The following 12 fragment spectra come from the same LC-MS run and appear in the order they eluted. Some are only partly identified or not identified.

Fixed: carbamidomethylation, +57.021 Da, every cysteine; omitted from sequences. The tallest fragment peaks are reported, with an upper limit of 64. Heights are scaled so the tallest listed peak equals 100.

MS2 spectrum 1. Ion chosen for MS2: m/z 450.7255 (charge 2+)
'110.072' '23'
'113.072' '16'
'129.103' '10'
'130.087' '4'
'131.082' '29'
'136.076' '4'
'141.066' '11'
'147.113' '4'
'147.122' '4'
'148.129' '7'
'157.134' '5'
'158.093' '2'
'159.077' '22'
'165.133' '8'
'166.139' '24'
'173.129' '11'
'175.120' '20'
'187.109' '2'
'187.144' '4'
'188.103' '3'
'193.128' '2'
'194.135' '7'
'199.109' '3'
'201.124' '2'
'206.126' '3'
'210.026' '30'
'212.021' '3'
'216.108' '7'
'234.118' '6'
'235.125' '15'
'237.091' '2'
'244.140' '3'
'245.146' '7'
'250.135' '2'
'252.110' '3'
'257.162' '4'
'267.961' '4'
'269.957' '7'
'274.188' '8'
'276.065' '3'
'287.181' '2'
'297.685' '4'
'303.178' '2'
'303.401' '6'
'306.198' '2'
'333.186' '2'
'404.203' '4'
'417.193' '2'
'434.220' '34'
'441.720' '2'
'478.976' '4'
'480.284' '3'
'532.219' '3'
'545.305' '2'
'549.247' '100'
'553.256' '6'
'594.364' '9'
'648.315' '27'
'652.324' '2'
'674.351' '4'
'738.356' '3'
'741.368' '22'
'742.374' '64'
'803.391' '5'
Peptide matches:
  PEELEQR (confidence 85%)
Elemental formula: C37H61N11O15
Precursor error: +1.8 ppm
Matched intensity: 6%
Bonds covered: 5 of 6
Observed mass: 899.436 Da
Fragment matches: 175.120 = y1; 803.391 = y6; 674.351 = y5; 199.109 = a2; 441.720 = precursor-18(2+); 545.305 = y4; 303.178 = y2; 158.093 = y1-17

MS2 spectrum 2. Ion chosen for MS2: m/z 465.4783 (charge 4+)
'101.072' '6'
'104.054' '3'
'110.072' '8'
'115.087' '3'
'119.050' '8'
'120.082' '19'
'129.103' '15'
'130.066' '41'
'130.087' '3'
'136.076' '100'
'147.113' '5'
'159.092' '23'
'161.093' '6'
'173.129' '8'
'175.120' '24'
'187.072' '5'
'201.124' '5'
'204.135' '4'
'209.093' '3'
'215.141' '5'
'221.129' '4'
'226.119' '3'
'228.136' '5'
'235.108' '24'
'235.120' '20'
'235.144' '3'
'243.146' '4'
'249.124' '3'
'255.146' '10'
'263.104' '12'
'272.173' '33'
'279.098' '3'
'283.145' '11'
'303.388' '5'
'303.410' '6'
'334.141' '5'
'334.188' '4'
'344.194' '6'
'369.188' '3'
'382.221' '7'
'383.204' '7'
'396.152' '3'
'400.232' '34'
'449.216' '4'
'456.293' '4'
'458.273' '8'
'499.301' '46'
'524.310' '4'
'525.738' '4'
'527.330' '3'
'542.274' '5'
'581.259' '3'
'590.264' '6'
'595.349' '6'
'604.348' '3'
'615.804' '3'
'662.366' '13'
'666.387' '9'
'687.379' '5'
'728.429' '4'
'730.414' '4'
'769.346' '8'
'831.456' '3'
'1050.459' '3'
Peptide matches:
  EEHKNQGSWTYVQPR (confidence 90%)
Elemental formula: C81H119N25O26
Precursor error: +4.4 ppm
Matched intensity: 50%
Bonds covered: 6 of 14
From protein: 2-oxoglutarate dehydrogenase, mitochondrial (Ogdh1, A8JNU6)
Observed mass: 1857.884 Da
Fragment matches: 136.076 = immonium Y; 499.301 = y4; 400.232 = y3; 272.173 = y2; 175.120 = y1; 159.092 = immonium W; 662.366 = y5; 255.146 = y2-17; 110.072 = immonium H; 382.221 = y3-18; 383.204 = y3-17; 101.072 = immonium Q; 590.264 = b10-18(2+); 228.136 = internal-VQ; 243.146 = internal-KN; 226.119 = internal-QP; 396.152 = b3

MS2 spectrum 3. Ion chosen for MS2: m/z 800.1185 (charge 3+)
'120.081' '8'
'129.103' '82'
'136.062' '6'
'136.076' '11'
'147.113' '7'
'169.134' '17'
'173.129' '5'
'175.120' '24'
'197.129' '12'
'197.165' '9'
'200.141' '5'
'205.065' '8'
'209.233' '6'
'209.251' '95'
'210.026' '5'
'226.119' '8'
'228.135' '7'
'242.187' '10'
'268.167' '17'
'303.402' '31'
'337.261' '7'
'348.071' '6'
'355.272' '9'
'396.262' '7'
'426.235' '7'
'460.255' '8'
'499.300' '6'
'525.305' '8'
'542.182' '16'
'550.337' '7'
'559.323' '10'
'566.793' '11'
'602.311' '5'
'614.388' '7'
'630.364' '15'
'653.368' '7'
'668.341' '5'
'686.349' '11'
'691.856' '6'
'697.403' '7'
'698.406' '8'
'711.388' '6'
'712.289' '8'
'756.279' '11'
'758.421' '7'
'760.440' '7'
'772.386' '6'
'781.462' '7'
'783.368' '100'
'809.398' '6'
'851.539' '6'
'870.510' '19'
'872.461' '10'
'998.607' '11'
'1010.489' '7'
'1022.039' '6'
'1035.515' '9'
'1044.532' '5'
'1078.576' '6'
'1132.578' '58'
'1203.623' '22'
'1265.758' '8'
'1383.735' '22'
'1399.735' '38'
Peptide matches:
  KLISTANAAKPVAPYNQAVVADR as its M+1 isotope (confidence 99%)
Elemental formula: C106H177N31O32
Matched intensity: 39%
Bonds covered: 14 of 22
From protein: RutC family protein UK114 (UK114, Q9V3W0)
Observed mass: 2397.334 Da (M+1 peak)
Fragment matches: 1132.578 = y10; 1399.735 = y13; 175.120 = y1; 1203.623 = y11; 870.510 = b9; 169.134 = b3-18(2+); 268.167 = internal-PVA; 630.364 = y6; 566.793 = y10(2+); 136.076 = immonium Y; 998.607 = b10; 242.187 = b2; 559.323 = y5; 872.461 = y8; 1035.515 = y9; 355.272 = b3; 1265.758 = b13; 460.255 = y4; 396.262 = internal-AKPV; 758.421 = y7; 337.261 = b3-18; 614.388 = b6; 781.462 = b8-18; 1022.039 = y20(2+); 691.856 = y13-17(2+); 1078.576 = y21(2+); 602.311 = y11(2+)

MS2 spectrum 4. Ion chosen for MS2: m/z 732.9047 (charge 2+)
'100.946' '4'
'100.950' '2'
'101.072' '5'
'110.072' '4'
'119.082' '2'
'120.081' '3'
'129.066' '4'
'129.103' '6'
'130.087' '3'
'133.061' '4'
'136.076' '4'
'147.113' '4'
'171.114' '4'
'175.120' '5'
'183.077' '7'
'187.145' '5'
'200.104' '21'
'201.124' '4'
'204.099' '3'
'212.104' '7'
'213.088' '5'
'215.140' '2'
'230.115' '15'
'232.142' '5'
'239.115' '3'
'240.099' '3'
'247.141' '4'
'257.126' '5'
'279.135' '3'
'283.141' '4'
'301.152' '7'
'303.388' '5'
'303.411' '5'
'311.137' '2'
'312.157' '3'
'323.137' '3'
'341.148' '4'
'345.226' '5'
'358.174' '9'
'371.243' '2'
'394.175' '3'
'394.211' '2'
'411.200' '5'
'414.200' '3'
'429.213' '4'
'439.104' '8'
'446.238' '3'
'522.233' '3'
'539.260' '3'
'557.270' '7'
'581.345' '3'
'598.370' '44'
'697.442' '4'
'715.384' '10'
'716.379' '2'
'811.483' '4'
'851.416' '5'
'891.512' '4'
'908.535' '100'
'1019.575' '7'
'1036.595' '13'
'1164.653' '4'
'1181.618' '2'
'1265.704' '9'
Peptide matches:
  AQTQQPNVPGVLGR (confidence 99%)
Elemental formula: C62H105N21O20
Precursor error: +7.1 ppm
Matched intensity: 69%
Bonds covered: 10 of 13
From protein: Complex I assembly factor Egm, mitochondrial (Egm, Q5U117)
Observed mass: 1463.795 Da
Fragment matches: 908.535 = y9; 598.370 = y6; 200.104 = b2; 230.115 = internal-QT; 1036.595 = y10; 358.174 = internal-QTQ; 1265.704 = y12; 183.077 = b2-17; 557.270 = b5; 212.104 = internal-PN; 301.152 = b3; 1019.575 = y10-17; 101.072 = immonium Q; 232.142 = y2; 411.200 = b4-18; 175.120 = y1; 345.226 = y3; 257.126 = internal-QQ; 1164.653 = y11; 283.141 = b3-18; 697.442 = y7; 171.114 = internal-LG; 811.483 = y8; 429.213 = b4; 891.512 = y9-17; 539.260 = b5-18; 581.345 = y6-17

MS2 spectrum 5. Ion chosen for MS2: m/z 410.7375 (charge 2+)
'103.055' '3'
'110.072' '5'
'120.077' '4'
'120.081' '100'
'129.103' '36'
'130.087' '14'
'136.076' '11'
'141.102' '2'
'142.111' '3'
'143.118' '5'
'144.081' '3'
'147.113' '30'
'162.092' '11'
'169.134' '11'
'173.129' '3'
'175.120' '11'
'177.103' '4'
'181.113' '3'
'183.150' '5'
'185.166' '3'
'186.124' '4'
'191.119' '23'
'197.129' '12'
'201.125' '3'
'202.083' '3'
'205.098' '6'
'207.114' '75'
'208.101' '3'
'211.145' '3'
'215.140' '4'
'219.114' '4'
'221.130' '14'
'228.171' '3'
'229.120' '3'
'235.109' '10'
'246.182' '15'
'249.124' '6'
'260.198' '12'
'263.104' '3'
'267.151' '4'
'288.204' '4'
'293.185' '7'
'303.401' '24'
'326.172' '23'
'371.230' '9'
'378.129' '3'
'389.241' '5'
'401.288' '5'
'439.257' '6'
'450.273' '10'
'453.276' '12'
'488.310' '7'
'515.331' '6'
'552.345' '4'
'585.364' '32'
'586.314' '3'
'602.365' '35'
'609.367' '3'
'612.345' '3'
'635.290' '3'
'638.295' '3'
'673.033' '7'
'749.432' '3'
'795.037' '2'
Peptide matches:
  AFSNILR (confidence 90%)
Elemental formula: C37H61N11O10
Precursor error: +0.2 ppm
Matched intensity: 27%
Bonds covered: 6 of 6
From protein: ADP,ATP carrier protein (sesB, Q26365)
Observed mass: 819.460 Da
Fragment matches: 120.081 = immonium F; 602.365 = y5; 191.119 = a2; 175.120 = y1; 515.331 = y4; 401.288 = y3; 219.114 = b2; 288.204 = y2; 749.432 = y6

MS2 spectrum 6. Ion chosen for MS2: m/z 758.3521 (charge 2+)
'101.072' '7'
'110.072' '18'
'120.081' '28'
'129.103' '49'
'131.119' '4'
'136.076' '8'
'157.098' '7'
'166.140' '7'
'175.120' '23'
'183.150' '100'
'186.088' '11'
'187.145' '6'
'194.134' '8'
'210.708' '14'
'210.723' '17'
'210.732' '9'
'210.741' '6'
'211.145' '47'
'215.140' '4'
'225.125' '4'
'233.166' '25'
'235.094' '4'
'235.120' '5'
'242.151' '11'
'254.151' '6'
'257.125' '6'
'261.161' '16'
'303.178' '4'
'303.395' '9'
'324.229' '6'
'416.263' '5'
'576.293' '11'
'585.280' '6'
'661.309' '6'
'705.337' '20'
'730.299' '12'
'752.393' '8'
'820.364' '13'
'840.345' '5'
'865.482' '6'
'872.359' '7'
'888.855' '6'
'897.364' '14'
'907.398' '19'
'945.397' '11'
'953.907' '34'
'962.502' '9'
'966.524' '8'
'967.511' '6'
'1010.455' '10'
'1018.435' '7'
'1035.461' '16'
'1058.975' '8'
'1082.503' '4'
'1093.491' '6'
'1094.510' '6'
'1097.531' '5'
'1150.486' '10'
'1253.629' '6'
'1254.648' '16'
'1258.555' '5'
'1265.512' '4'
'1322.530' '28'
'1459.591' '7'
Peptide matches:
  MMCDIIYAGDKAK (confidence 55%)
Observed mass: 1514.690 Da
Fragment matches: 129.103 = y1-18; 136.076 = immonium Y; 752.393 = y7; 1253.629 = y11; 865.482 = y8; 235.094 = a2

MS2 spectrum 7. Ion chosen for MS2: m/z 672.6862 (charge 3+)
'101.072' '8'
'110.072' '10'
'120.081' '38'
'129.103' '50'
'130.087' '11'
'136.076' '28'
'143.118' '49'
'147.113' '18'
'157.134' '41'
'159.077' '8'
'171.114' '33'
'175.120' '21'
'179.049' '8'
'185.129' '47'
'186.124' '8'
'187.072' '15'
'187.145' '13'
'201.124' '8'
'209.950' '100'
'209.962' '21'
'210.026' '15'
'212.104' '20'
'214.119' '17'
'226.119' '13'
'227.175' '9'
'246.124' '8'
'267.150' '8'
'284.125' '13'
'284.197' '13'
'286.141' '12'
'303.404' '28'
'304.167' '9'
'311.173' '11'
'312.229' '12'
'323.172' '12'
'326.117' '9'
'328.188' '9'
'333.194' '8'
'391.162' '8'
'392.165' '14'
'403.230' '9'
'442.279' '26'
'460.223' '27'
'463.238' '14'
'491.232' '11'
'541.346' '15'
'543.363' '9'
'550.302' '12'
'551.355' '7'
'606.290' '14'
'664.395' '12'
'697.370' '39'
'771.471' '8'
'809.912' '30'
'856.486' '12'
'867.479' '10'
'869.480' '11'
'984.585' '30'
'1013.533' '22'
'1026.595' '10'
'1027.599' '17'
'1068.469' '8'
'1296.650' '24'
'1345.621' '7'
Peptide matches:
  ALVNPPQPGEPSYDLYKK (confidence 90%)
Elemental formula: C93H142N22O28
Precursor error: +0.2 ppm
Matched intensity: 30%
Bonds covered: 7 of 17
From protein: alanine transaminase (Alat, Q9VYD9)
Observed mass: 2015.037 Da
Fragment matches: 129.103 = y1-18; 185.129 = b2; 157.134 = a2; 809.912 = y14(2+); 136.076 = immonium Y; 1296.650 = y11; 1013.533 = y8; 147.113 = y1; 606.290 = internal-PPQPGE; 284.197 = b3; 284.125 = internal-PGE; 323.172 = internal-PPQ; 130.087 = y1-17; 311.173 = internal-VNP; 101.072 = immonium Q; 551.355 = y4

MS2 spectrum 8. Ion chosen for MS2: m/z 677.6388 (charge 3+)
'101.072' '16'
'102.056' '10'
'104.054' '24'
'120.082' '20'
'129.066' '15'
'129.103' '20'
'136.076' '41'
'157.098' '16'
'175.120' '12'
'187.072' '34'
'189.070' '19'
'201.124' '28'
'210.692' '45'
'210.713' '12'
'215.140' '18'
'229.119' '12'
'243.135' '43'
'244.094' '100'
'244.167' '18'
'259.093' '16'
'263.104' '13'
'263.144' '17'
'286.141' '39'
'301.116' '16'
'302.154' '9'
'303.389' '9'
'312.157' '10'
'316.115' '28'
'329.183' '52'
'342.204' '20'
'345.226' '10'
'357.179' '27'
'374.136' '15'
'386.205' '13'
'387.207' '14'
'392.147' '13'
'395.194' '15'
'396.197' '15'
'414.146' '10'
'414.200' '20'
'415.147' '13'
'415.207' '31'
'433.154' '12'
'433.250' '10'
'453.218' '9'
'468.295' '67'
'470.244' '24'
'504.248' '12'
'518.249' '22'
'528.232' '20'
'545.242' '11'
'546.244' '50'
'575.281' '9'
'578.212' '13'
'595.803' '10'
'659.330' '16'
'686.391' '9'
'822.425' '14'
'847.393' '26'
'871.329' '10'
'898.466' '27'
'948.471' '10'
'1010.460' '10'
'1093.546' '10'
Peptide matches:
  IDQFIDQCYGNTDDLGR as its M+1 isotope (confidence 95%)
Elemental formula: C85H128N24O32S
Matched intensity: 21%
Bonds covered: 8 of 16
From protein: 2-oxoisovalerate dehydrogenase subunit alpha (Bckdha, Q9VHB8)
Observed mass: 2029.895 Da (M+1 peak)
Fragment matches: 329.183 = a3; 136.076 = immonium Y; 201.124 = a2; 357.179 = b3; 847.393 = y8; 120.082 = immonium F; 101.072 = immonium Q; 504.248 = b4; 229.119 = b2; 175.120 = y1; 345.226 = y3; 1010.460 = y9; 575.281 = y5

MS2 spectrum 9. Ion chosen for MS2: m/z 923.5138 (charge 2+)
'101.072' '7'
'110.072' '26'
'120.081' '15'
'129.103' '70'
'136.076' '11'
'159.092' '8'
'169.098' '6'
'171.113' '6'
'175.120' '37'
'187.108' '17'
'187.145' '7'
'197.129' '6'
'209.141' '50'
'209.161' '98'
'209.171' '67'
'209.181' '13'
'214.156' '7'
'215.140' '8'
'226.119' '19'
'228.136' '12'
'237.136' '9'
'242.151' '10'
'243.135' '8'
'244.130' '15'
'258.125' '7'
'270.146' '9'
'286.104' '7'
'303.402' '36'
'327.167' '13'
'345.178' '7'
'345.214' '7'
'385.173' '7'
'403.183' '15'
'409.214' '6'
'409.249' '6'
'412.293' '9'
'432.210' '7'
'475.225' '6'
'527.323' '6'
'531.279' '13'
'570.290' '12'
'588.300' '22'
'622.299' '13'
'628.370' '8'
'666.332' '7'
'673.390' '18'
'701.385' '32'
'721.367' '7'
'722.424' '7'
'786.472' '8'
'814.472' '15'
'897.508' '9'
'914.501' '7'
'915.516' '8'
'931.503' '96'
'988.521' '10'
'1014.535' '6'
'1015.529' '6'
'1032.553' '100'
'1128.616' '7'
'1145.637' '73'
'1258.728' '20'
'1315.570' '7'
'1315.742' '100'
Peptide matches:
  VSTDKGLITPIVFNADR (confidence 99%)
Elemental formula: C82H136N22O26
Precursor error: +7.3 ppm
Matched intensity: 60%
Bonds covered: 11 of 16
Observed mass: 1845.013 Da
Fragment matches: 1315.742 = y12; 1032.553 = y9; 931.503 = y8; 1145.637 = y10; 175.120 = y1; 701.385 = b7; 588.300 = b6; 1258.728 = y11; 673.390 = a7; 187.108 = b2; 120.081 = immonium F; 244.130 = internal-DK; 814.472 = b8; 403.183 = b4; 622.299 = y5; 531.279 = b5; 327.167 = internal-TDK-18; 570.290 = b6-18; 897.508 = b9-18; 270.146 = b3-18; 412.293 = internal-KGLI; 786.472 = a8; 215.140 = internal-IT; 915.516 = b9; 345.178 = internal-TDK; 721.367 = y6; 432.210 = internal-STDK; 914.501 = precursor-18(2+); 385.173 = b4-18; 1128.616 = y10-17; 722.424 = y13(2+); 187.145 = internal-IT-28; 1015.529 = y9-17; 169.098 = b2-18; 475.225 = y4; 171.113 = internal-GL; 1014.535 = y9-18; 197.129 = internal-IT-18

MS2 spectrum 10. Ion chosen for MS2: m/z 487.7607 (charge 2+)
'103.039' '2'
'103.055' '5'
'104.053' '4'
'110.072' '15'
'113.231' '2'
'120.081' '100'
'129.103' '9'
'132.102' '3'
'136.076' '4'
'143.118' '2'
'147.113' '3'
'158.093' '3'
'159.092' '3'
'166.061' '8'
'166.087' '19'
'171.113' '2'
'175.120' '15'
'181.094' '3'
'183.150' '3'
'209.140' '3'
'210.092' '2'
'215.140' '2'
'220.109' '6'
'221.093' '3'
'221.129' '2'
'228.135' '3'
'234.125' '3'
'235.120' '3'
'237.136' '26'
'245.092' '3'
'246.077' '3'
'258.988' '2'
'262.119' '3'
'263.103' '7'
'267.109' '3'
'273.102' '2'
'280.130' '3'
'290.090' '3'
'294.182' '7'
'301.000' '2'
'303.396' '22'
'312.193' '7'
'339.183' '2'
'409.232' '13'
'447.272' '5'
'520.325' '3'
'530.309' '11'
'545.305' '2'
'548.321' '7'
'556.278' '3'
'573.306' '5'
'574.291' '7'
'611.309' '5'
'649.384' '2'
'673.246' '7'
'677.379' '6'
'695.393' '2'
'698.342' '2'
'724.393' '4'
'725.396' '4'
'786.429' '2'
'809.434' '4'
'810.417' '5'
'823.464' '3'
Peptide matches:
  VHPLTFNF (confidence 98%)
Elemental formula: C48H67N11O11
Precursor error: +4.8 ppm
Matched intensity: 56%
Bonds covered: 5 of 7
From protein: Complex I assembly factor Egm, mitochondrial (Egm, Q5U117)
Observed mass: 973.507 Da
Fragment matches: 120.081 = immonium F; 237.136 = b2; 166.087 = y1; 110.072 = immonium H; 530.309 = b5-18; 312.193 = internal-PLT; 263.103 = y2-17; 294.182 = internal-PLT-18; 548.321 = b5; 677.379 = b6-18; 573.306 = internal-PLTFN; 447.272 = b4; 809.434 = b7; 262.119 = y2-18; 280.130 = y2; 209.140 = a2; 235.120 = internal-HP; 520.325 = a5; 695.393 = b6; 215.140 = internal-LT

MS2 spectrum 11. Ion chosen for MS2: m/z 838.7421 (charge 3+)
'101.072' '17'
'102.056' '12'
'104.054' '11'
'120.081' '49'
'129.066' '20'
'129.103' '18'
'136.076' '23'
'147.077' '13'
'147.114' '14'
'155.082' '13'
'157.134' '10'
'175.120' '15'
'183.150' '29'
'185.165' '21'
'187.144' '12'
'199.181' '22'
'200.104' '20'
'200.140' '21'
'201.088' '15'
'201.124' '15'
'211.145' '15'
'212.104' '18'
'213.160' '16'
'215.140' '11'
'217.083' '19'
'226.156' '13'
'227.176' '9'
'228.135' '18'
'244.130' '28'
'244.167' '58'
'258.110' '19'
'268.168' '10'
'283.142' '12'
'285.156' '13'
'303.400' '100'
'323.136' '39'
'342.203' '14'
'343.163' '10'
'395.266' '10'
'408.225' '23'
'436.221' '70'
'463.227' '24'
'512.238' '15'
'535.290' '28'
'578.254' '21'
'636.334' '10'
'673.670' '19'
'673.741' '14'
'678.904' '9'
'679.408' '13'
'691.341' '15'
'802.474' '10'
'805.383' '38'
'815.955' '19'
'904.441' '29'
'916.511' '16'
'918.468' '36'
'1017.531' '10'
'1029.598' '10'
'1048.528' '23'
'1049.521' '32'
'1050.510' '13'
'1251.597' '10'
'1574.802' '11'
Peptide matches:
  VLENTQGFFSDQEVLNLDSSNR as its M+2 isotope (confidence 85%)
Elemental formula: C107H166N30O40
Matched intensity: 22%
Bonds covered: 9 of 21
From protein: V-type proton ATPase subunit a (Vha100-2, Q9VE75)
Observed mass: 2513.204 Da (M+2 peak)
Fragment matches: 120.081 = immonium F; 805.383 = y7; 918.468 = y8; 463.227 = y4; 185.165 = a2; 578.254 = y5; 101.072 = immonium Q; 213.160 = b2; 175.120 = y1; 691.341 = y6; 342.203 = b3; 102.056 = immonium E; 1017.531 = y9

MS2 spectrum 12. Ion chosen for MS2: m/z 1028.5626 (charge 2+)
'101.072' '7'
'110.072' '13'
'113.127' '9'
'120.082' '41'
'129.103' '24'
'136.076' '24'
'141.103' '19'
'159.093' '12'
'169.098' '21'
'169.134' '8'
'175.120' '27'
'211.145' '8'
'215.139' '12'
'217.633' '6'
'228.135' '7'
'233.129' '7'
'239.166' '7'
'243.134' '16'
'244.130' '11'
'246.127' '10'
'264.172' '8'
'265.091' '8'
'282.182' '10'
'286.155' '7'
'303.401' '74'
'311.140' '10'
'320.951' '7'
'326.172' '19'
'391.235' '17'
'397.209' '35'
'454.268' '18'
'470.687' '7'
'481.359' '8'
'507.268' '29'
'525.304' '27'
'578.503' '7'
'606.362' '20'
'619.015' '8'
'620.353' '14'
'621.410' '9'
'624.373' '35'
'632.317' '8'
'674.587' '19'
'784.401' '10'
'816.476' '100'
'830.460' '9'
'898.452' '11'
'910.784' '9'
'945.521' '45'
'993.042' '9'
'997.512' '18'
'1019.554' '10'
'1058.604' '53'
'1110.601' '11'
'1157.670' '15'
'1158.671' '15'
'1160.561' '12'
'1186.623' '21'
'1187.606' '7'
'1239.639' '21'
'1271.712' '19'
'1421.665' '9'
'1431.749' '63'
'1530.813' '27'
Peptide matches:
  APLDKVCNVLEPVLGFQR as its M+1 isotope (confidence 99%)
Elemental formula: C92H151N25O26S
Matched intensity: 68%
Bonds covered: 13 of 17
Observed mass: 2055.111 Da (M+1 peak)
Fragment matches: 816.476 = y7; 1431.749 = y12; 1058.604 = y9; 945.521 = y8; 120.082 = immonium F; 397.209 = b4; 624.373 = b6; 507.268 = y4; 175.120 = y1; 525.304 = b5; 1530.813 = y13; 169.098 = b2; 1239.639 = b11; 606.362 = b6-18; 326.172 = internal-PLD; 141.103 = a2; 1271.712 = y11; 454.268 = internal-PLDK; 997.512 = b9; 243.134 = internal-LE; 1158.671 = y10+i; 1157.670 = y10; 620.353 = y5; 215.139 = internal-LE-28; 898.452 = b8; 244.130 = internal-DK; 1110.601 = b10; 282.182 = b3; 1019.554 = precursor-17(2+); 784.401 = b7; 264.172 = b3-18; 211.145 = internal-PL; 101.072 = immonium Q; 286.155 = y2-17

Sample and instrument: Organism(s): Drosophila melanogaster. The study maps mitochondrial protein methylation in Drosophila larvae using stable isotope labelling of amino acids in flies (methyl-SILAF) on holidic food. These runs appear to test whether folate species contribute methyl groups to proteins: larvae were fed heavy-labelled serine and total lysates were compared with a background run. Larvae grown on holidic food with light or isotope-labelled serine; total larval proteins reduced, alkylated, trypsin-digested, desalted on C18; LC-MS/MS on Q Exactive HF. The proteins had been digested by trypsin. Fragment ions were generated by HCD.